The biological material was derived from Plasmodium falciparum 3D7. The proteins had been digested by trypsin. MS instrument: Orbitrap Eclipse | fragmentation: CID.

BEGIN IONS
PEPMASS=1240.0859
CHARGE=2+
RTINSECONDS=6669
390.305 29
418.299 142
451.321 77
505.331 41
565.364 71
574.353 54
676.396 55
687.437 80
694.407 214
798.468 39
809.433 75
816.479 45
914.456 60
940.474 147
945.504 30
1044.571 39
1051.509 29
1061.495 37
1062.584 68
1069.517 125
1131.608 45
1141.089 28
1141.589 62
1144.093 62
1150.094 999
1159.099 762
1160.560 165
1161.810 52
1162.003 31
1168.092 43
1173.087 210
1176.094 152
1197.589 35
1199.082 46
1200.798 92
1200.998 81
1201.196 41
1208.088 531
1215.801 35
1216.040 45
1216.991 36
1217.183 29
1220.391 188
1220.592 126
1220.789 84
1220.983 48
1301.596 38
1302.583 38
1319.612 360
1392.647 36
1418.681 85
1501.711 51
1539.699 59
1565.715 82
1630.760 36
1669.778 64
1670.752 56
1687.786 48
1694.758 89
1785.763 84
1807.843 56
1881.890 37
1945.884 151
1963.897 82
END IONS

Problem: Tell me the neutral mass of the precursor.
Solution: From (m/z − 1.00728) × 2 we get 2478.157 Da.

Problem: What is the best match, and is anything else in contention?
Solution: (tmtpro)-ISS(ph)IEM(ox)VSYEMDENK(tmtpro) (98%)

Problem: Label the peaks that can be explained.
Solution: 451.321 is y1, 565.364 is y2, 694.407 is y3, 809.433 is y4, 940.474 is y5, 1069.517 is y6, 1319.612 is y8, 1418.681 is y9, 1565.715 is y10, 1694.758 is y11, 1807.843 is y12, 418.299 is b1, 505.331 is b2, 914.456 is b5, 1061.495 is b6, 1160.560 is b7, 1539.699 is b10, 1670.752 is b11, 1785.763 is b12, 676.396 is y3-H2O, 1051.509 is y6-H2O, 1301.596 is y8-H2O, 1302.583 is y8-NH3, 1501.711 is y10-CH4SO, 1630.760 is y11-CH4SO, 1963.897 is y14-H3PO4, 574.353 is b3-H3PO4, 687.437 is b4-H3PO4, 816.479 is b5-H3PO4, 1062.584 is b7-H3PO4, 1392.647 is b9-H2O, 1687.786 is b12-H3PO4, 390.305 is a1, 1208.088 is parent-CH4SO^2+